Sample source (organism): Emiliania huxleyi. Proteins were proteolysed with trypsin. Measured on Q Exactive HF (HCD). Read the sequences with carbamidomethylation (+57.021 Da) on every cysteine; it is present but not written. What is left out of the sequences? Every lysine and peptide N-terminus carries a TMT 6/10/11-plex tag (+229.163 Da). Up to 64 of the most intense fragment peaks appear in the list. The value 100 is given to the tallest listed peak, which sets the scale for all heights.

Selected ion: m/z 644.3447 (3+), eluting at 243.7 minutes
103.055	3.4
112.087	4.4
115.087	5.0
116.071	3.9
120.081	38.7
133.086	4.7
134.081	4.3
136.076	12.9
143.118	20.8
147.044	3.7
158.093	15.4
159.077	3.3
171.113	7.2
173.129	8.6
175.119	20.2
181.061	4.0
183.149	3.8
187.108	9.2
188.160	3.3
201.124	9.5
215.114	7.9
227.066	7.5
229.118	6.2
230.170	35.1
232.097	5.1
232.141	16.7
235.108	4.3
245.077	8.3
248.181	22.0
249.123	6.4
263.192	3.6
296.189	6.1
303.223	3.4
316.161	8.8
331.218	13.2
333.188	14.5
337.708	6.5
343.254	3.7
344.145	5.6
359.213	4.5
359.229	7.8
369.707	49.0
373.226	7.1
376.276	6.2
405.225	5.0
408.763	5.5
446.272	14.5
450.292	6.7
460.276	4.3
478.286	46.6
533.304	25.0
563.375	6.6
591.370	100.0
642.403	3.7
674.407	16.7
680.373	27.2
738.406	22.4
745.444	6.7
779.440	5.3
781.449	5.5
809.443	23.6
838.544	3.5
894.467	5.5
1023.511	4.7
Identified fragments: 175.119 = y1+ +R | 232.141 = y2+ +G | 333.188 = y3+ +T | 446.272 = y4+ +I | 533.304 = y5+ +S | 680.373 = y6+ +F | 779.440 = y7+ +V | 894.467 = y8+ +D | 1023.511 = y9+ +E | 331.218 = b1+ +T | 478.286 = b2+ +F | 591.370 = b3+ +L | 738.406 = b4+ +M[Oxidation] | 809.443 = b5+ +A | 158.093 = y1-NH3+ | 215.114 = y2-NH3+ | 316.161 = y3-NH3+ | 460.276 = b2-H2O+ | 674.407 = b4-CH4SO+ | 745.444 = b5-CH4SO+ | 303.223 = a1+ | 450.292 = a2+ | 563.375 = a3+ | 781.449 = a5+ | 143.118 = internal-AV-CO | 159.077 = internal-TG | 171.113 = internal-AV | 173.129 = internal-SI-CO | 201.124 = internal-SI | 227.066 = internal-ED-H2O | 229.118 = internal-VE | 235.108 = internal-FS | 245.077 = internal-ED | 344.145 = internal-VED | 112.087 = imm. R-NH3 | 120.081 = imm. F | 230.170 = cleaved tag
Possible peptides:
  TFLM[Oxidation]AVEDVFSITGR: 99%
Modified residues: oxidation on M4 | Chemical formula: C84[13C]4H140N19[15N]O26S | Theoretical neutral mass: 1930.0073 Da | Mass error: +2.6 ppm | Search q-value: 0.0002 | Source protein: Elongation factor Tu, chloroplastic (tufA, Q4G342) | Species: Emiliania huxleyi | Precursor neutral mass: 1930.012 Da